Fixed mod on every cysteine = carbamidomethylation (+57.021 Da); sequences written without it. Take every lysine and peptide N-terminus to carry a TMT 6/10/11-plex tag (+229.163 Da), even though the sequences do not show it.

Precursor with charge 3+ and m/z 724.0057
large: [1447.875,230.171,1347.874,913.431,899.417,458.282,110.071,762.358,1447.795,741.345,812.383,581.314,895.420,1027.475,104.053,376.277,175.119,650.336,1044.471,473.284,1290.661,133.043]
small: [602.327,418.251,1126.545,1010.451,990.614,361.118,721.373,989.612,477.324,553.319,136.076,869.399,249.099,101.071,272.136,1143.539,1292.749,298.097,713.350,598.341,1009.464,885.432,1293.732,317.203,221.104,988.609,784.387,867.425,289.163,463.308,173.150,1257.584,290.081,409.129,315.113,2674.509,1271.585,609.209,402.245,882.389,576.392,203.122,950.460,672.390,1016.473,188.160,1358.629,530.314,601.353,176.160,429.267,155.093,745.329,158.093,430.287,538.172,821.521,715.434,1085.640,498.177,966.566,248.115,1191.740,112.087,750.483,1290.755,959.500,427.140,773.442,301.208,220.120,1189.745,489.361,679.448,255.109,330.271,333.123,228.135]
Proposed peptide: STYCATMVQHCEALNR - near certain, 99%
PTMs: only the fixed ones
Calculated monoisotopic mass: 2168.9968 Da
Intensity explained: 58%
Bonds covered: 15 of 15
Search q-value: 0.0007
Residues the ladder does not order: none
Peak assignments:
101.071	Imm-Q
104.053	Imm-M
110.071	Imm-H
112.087	Imm-R-NH3
133.043	Imm-C(cam)
136.076	Imm-Y
158.093	y1-NH3
175.119	y1
228.135	int VQ
230.171	tag ion
272.136	y2-NH3
289.163	y2
290.081	int CE
298.097	int HC
315.113	int CAT-H2O
317.203	b1
333.123	int CAT
361.118	int CEA
402.245	y3
409.129	int HCE-H2O
418.251	b2
427.140	int HCE
473.284	y4
498.177	int HCEA
553.319	a3
581.314	b3
602.327	y5
713.350	a4
741.345	b4
745.329	y6-NH3
762.358	y6
784.387	a5
812.383	b5
882.389	y7-NH3
885.432	a6
895.420	b6-H2O
899.417	y7
913.431	b6
1009.464	y8-H2O
1010.451	y8-NH3
1016.473	a7
1027.475	y8
1044.471	b7
1126.545	y9
1143.539	b8
1257.584	y10
1358.629	y11

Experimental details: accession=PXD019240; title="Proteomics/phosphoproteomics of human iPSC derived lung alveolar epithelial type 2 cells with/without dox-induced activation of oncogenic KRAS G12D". Species sampled: Homo sapiens. Experimental condition: strain: iPSC line with NKX2-1 GFP and SFTPC tdTomato reporters; material: iPSC-derived alveolar epithelial type 2 cells; genotype: doxycycline-inducible KRAS G12D in AAVS1; extract: whole proteome; tmt mix: doxycycline vs vehicle. Enzyme used for proteolysis: trypsin. Data were collected on Q Exactive HF-X. Charge deconvolution was applied to those fragments whose charge was readable.